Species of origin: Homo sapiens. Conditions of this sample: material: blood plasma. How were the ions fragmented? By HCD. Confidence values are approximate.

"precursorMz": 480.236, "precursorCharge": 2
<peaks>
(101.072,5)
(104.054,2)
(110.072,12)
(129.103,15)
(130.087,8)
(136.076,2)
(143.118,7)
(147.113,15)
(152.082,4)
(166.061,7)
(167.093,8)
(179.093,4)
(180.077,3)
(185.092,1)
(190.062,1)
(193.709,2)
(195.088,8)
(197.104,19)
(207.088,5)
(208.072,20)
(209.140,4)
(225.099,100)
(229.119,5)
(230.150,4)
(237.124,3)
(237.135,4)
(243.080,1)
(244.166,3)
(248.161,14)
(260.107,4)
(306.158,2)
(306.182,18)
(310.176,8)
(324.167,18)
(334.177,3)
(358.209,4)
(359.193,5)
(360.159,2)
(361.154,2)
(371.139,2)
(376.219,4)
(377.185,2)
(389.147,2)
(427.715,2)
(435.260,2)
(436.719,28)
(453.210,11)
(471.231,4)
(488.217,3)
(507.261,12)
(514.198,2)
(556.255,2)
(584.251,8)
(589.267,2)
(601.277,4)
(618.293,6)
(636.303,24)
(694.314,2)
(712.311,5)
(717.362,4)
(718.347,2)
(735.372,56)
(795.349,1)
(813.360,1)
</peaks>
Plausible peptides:
#1 SHVEMQTK (99%)
Monoisotopic mass: 958.4542 Da
Matched intensity: 78%
Cleavages seen: 7 of 7
Protein: Thyroxine-binding globulin (SERPINA7, P05543)
Position in protein: 175-182
Order not shown by the fragments: none
Marked peaks:
<peaks>
(101.072,5) [Q immonium]
(104.054,2) [M immonium]
(110.072,12) [H immonium]
(129.103,15) [y1-H2O]
(130.087,8) [y1-NH3]
(136.076,2) [unassigned]
(143.118,7) [unassigned]
(147.113,15) [y1]
(152.082,4) [unassigned]
(166.061,7) [unassigned]
(167.093,8) [unassigned]
(179.093,4) [unassigned]
(180.077,3) [unassigned]
(185.092,1) [unassigned]
(190.062,1) [unassigned]
(193.709,2) [unassigned]
(195.088,8) [unassigned]
(197.104,19) [a2]
(207.088,5) [b2-H2O]
(208.072,20) [unassigned]
(209.140,4) [internal HV-CO]
(225.099,100) [b2]
(229.119,5) [internal VE]
(230.150,4) [y2-H2O]
(237.124,3) [unassigned]
(237.135,4) [internal HV]
(243.080,1) [unassigned]
(244.166,3) [unassigned]
(248.161,14) [y2]
(260.107,4) [internal MQ]
(306.158,2) [b3-H2O]
(306.182,18) [unassigned]
(310.176,8) [unassigned]
(324.167,18) [b3]
(334.177,3) [unassigned]
(358.209,4) [y3-H2O]
(359.193,5) [y3-NH3]
(360.159,2) [internal VEM]
(361.154,2) [internal MQT]
(371.139,2) [internal EMQ-H2O]
(376.219,4) [y3]
(377.185,2) [unassigned]
(389.147,2) [internal EMQ]
(427.715,2) [y7-H2O++]
(435.260,2) [unassigned]
(436.719,28) [y7++]
(453.210,11) [b4]
(471.231,4) [precursor-H2O++]
(488.217,3) [internal VEMQ]
(507.261,12) [y4]
(514.198,2) [unassigned]
(556.255,2) [a5]
(584.251,8) [b5]
(589.267,2) [unassigned]
(601.277,4) [unassigned]
(618.293,6) [y5-H2O]
(636.303,24) [y5]
(694.314,2) [unassigned]
(712.311,5) [b6]
(717.362,4) [y6-H2O]
(718.347,2) [y6-NH3]
(735.372,56) [y6]
(795.349,1) [b7-H2O]
(813.360,1) [b7]
</peaks>